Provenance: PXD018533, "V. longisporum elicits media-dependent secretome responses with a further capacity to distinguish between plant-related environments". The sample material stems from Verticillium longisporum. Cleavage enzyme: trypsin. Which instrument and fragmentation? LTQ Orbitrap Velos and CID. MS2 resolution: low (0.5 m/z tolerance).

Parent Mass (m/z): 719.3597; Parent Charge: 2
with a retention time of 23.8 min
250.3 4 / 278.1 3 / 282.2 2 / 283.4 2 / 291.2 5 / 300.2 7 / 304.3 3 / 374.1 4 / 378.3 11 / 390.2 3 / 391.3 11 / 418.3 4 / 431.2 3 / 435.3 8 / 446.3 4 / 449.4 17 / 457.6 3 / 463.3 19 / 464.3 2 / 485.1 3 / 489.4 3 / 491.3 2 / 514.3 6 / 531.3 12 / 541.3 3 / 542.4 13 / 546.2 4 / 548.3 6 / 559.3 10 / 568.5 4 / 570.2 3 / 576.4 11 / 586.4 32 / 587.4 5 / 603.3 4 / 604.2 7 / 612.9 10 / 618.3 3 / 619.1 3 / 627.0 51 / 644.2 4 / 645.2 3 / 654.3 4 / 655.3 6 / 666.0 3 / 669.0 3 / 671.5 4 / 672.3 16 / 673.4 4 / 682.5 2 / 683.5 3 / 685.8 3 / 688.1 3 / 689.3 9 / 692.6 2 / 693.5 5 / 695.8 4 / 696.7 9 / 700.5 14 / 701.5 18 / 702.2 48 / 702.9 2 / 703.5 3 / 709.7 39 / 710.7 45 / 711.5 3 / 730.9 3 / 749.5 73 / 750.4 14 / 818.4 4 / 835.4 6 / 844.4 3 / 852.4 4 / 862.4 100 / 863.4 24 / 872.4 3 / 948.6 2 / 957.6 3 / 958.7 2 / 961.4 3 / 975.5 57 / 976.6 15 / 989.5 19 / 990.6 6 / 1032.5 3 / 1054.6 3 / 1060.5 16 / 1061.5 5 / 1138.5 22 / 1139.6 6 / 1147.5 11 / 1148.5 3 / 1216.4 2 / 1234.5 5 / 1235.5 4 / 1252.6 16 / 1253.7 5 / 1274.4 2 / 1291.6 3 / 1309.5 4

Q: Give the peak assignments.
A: [(291.2, "y3"), (378.3, "y4"), (449.4, "y5"), (586.4, "y6"), (749.5, "y7"), (862.4, "y8"), (975.5, "y9"), (1138.5, "y10"), (1252.6, "y11"), (627.0, "y11 2+"), (300.2, "b3"), (463.3, "b4"), (576.4, "b5"), (689.3, "b6"), (852.4, "b7"), (989.5, "b8"), (1060.5, "b9"), (1147.5, "b10"), (1291.6, "b12"), (844.4, "y8-H2O"), (957.6, "y9-H2O"), (282.2, "b3-H2O"), (446.3, "b4-NH3"), (559.3, "b5-NH3"), (671.5, "b6-H2O"), (672.3, "b6-NH3"), (835.4, "b7-NH3"), (435.3, "a4"), (548.3, "a5"), (710.7, "parent-H2O 2+"), (464.3, "b4 M+1"), (587.4, "y6 M+1"), (673.4, "b6-NH3 M+1"), (750.4, "y7 M+1"), (863.4, "y8 M+1"), (958.7, "y9-H2O M+1"), (976.6, "y9 M+1"), (990.6, "b8 M+1"), (1061.5, "b9 M+1"), (1139.6, "y10 M+1"), (1148.5, "b10 M+1"), (1253.7, "y11 M+1")]

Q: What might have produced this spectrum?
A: GQNYIIYHASSGK
How sure: 99%